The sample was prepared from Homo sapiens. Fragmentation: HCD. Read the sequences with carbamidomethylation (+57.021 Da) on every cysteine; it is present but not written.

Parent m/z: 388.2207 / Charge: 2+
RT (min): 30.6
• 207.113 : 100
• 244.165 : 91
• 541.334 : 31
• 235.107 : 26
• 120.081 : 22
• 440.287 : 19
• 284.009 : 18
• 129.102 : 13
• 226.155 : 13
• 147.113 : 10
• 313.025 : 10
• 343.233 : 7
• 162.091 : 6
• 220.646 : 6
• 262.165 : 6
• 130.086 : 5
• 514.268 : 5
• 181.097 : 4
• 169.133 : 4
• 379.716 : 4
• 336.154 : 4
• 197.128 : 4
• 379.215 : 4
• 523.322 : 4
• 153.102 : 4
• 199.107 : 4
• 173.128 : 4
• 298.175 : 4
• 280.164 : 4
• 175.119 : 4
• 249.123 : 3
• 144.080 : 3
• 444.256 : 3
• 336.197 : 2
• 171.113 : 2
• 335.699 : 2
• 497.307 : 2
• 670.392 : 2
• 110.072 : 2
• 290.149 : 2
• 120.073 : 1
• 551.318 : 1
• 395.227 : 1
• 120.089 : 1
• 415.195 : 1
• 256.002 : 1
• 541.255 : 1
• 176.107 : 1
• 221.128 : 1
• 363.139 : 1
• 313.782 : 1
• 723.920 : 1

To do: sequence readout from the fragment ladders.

Precursor at m/z 388.2207 and 2+, hence neutral mass 774.427 Da.

Reading the y ions from the C-terminus, with water plus a proton (19.018) as the start:
y1 147.113: +128.095 = K
y2 244.165: +97.052 = P
y3 343.233: +99.068 = V
y4 440.287: +97.054 = P
y5 541.334: +101.047 = T
Gap from the last y ion to MH+: 234.10 = perhaps A + Y, or F + S, or H + P (order unknown)

Reading the b ions from the N-terminus, with a proton (1.007) as the start:
b2 235.107: +234.100 = perhaps A + Y, or F + S, or H + P (order unknown)
b3 336.154: +101.047 = T

From these steps alone: [gap 234.100]TPVPK.

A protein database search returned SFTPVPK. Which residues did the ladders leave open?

- SF: calculated 234.100, observed 234.100
Whole peptide: calculated 774.428 Da, measured 774.427.

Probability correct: 0.98
Ion assignments: 120.081 imm(F); 129.102 y1-H2O; 130.086 y1-NH3; 147.113 y1; 169.133 int PV-CO; 171.113 int TP-CO; 181.097 int TP-H2O; 197.128 int PV; 199.107 int TP; 207.113 a2; 220.646 y4²⁺; 221.128 int FT-CO; 226.155 y2-H2O; 235.107 b2; 244.165 y2; 249.123 int FT; 262.165 y5-H2O²⁺; 280.164 int TPV-H2O; 298.175 int TPV; 335.699 y6-H2O²⁺; 336.154 b3; 343.233 y3; 379.215 parent-H2O²⁺; 395.227 int TPVP; 415.195 b4-H2O; 440.287 y4; 514.268 b5-H2O; 523.322 y5-H2O; 541.334 y5; 670.392 y6-H2O